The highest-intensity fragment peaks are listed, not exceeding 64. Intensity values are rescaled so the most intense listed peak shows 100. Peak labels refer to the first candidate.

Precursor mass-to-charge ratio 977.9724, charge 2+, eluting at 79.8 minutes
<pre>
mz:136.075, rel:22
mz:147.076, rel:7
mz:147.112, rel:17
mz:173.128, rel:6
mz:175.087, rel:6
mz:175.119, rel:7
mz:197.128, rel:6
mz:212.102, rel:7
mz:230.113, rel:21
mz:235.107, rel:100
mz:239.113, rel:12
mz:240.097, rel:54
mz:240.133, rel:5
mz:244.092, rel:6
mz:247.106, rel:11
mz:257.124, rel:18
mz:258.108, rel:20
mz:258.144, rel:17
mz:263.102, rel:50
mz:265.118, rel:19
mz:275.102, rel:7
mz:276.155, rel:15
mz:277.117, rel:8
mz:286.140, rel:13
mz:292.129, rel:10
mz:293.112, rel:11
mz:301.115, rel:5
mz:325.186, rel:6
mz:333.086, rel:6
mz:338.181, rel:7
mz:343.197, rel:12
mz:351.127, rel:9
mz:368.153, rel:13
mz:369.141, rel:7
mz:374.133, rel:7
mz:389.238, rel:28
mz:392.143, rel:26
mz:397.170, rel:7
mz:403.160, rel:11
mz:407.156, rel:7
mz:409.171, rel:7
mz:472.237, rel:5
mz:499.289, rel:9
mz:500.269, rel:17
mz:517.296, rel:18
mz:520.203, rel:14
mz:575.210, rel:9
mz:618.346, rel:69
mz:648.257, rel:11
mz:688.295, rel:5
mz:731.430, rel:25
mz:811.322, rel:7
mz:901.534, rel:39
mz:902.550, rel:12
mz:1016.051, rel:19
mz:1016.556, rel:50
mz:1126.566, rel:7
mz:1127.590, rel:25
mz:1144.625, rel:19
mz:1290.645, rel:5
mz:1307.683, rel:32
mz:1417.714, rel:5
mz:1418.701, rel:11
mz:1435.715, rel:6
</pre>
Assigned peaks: 136.075 (immonium Y) | 147.112 (y1) | 212.102 (internal TQ-H2O) | 230.113 (internal TQ) | 235.107 (a2) | 240.097 (internal EQ-H2O) | 244.092 (internal QD) | 257.124 (internal QQ) | 258.108 (internal EQ) | 258.144 (y2-H2O) | 263.102 (b2) | 276.155 (y2) | 277.117 (internal FE) | 286.140 (internal DGL) | 292.129 (internal QY) | 301.115 (internal QDG) | 325.186 (internal ITQ-H2O) | 343.197 (internal ITQ) | 374.133 (b3-H2O) | 389.238 (y3) | 392.143 (b3) | 407.156 (internal YQD) | 472.237 (internal TQLE) | 499.289 (y4-H2O) | 500.269 (y4-NH3) | 517.296 (y4) | 520.203 (b4) | 618.346 (y5) | 648.257 (b5) | 731.430 (y6) | 811.322 (b6) | 901.534 (y8) | 1016.556 (y9) | 1127.590 (y10-NH3) | 1144.625 (y10) | 1290.645 (y11-NH3) | 1307.683 (y11) | 1417.714 (y12-H2O) | 1418.701 (y12-NH3)
What it could be:
1. DFEQQYQDGLITQLEK	99%
PTMs: none
Precursor mass error: -0.9 ppm
Explained intensity: 79%
Cleavages seen: 13 of 15
Precursor neutral mass: 1953.930 Da

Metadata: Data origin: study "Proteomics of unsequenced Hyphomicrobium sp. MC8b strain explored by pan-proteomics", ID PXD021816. The specimen is from Hyphomicrobium sp. MC8b. Conditions of this sample: strain: MC8b; material: cells; medium: mineral minimal medium; time: exponential phase; genome: PRJEB40967. Proteins were proteolysed with trypsin. Acquisition was done on Q Exactive HF.